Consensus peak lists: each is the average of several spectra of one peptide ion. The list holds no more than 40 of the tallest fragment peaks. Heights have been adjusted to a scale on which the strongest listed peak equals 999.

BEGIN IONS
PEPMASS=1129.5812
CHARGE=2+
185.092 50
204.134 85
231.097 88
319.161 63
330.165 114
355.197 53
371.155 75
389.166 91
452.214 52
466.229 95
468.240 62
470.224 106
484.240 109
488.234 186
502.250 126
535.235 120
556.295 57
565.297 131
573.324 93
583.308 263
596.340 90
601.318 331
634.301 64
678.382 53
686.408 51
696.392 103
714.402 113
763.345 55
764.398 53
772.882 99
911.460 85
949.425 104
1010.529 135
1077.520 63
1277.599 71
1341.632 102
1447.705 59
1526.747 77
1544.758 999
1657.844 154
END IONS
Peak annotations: y2 (204.134), internal-TE (231.097), y3 (319.161), internal-TEV (330.165), b4-H2O (355.197), internal-GTTE (389.166), internal-PGLAE (468.240), b5-H2O (484.240), b5 (502.250), y5 (535.235), a6 (573.324), b6-H2O (583.308), internal-PGLAEK (596.340), b6 (601.318), y6 (634.301), a7 (686.408), b7-H2O (696.392), b7 (714.402), y7 (763.345), y14^2+ (772.882), y8 (949.425), y9 (1077.520), y11 (1277.599), y13 (1447.705), y14-H2O (1526.747), y14 (1544.758), y15 (1657.844)
Matches: {"IGTTEVIPGLAEKWEVSEDGK": "99%"}
Formula: C100H160N24O35
Calculated mass: 2257.1478 Da
Matched intensity: 76%
Cleavages seen: 12 of 20
Taxon: Escherichia coli
Residues whose order the peaks leave open: I1-E5, G9-L10, A11-E12, S17-E18, G20-K21

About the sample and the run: The sample derives from Escherichia coli. MS2 fragmentation method: HCD.